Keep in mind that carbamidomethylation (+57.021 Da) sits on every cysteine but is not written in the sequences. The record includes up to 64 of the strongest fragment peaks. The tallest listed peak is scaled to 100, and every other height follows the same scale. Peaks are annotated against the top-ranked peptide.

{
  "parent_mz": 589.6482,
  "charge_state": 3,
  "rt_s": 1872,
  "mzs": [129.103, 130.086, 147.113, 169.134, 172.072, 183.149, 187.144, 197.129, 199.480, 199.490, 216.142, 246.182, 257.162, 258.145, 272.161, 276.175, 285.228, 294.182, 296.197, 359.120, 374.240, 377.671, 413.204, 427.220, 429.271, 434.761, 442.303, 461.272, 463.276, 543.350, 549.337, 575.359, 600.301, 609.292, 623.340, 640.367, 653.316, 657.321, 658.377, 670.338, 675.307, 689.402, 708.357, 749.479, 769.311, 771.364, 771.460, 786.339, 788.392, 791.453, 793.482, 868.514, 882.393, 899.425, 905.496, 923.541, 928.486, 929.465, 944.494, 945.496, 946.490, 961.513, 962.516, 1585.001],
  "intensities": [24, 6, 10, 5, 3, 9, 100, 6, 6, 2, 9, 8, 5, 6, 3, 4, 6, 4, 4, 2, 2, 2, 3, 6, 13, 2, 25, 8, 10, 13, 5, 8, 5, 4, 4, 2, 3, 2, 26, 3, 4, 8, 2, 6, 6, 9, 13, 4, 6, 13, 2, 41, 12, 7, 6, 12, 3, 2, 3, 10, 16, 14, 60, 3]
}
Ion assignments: y1-H2O at 129.103, y1-NH3 at 130.086, y1 at 147.113, y2 at 246.182, PVV internal at 296.197, DNE internal at 359.120, b7-NH3(2+) at 377.671, DTPV internal at 413.204, PIDT internal at 427.220, y8(2+) at 434.761, y4 at 442.303, y5 at 543.350, b5 at 600.301, PIDTPV internal at 623.340, y6-H2O at 640.367, b6 at 657.321, y6 at 658.377, b7 at 771.364, y7 at 771.460, y8 at 868.514, b8-NH3 at 882.393, b8 at 899.425
First choice: IKDNEGNQPIDTPVVK
Chance of being right: 0.99
Modifications: none
Chemical formula: C76H127N21O27
Error: +1.0 ppm
Matched intensity: 36%
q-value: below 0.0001
Protein: Pyrrolidone-carboxylate peptidase (pcp, A0A0B7GRI8)
Position in protein: 89-104
Measured neutral mass: 1765.923 Da
Order taken from the database: I1-E5, P13-V14

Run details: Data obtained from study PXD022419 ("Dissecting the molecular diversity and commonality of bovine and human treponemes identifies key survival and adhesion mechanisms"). Conditions of this sample: organism: Treponema phagedenis; material: cell pellet. The protease used was trypsin. Acquired on Q Exactive.